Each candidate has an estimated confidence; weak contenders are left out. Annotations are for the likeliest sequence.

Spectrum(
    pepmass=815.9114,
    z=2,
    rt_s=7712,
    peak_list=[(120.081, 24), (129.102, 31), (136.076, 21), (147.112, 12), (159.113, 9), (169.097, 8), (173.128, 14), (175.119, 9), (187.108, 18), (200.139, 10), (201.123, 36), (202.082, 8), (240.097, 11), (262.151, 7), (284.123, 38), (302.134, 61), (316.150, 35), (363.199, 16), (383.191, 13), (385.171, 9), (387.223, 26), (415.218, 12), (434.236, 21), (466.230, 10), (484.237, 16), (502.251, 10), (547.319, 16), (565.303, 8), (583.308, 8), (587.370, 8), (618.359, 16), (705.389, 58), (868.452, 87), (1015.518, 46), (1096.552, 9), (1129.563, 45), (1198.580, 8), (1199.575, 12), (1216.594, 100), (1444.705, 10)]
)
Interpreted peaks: y1 (175.119), y2 (262.151), y3 (363.199), y4 (434.236), y5 (547.319), y6 (618.359), y7 (705.389), y8 (868.452), y9 (1015.518), y10 (1129.563), y11 (1216.594), y13 (1444.705), b2 (187.108), b3 (302.134), b4 (415.218), b5 (502.251), y11-H2O (1198.580), y11-NH3 (1199.575), b2-H2O (169.097), b3-H2O (284.123), b5-H2O (484.237), a2 (159.113), a4 (387.223), int IS-CO (173.128), int IS (201.123), int SN (202.082), int SDI (316.150), F immonium (120.081), Y immonium (136.076)
Possible peptides:
- VSDISNFYSALATSR | high, 90%
Elemental formula: C71H111N19O25
Mass error: +5.1 ppm
Intensity explained: 86%
Bond coverage: 13 of 14
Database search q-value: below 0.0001
Source protein: E3 ubiquitin-protein ligase TOM1 (TOM1, Q03280)
Location: 1444-1458
Taxon: Saccharomyces cerevisiae
Measured neutral mass: 1629.808 Da
Order not fixed by the main ion series: V1-S2

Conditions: Organism of origin: Saccharomyces cerevisiae. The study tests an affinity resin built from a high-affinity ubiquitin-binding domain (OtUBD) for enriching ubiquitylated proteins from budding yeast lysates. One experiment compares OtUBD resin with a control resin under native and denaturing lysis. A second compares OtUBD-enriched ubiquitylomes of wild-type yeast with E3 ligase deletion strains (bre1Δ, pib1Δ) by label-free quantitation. Yeast grown in YPD to mid-log phase and lysed by cryogrinding with NEM. Lysate was native or urea-denatured, then pulled down with OtUBD or control resin and eluted with glycine pH 2.5. Proteins were MMTS-alkylated, trypsin-digested and analysed by LC-MS/MS on a Q Exactive. Sample details: material: whole cell lysate, affinity pulldown eluate; medium: YPD; time: mid-exponential phase. Enzyme: trypsin. Measurements were performed with Q Exactive as the instrument.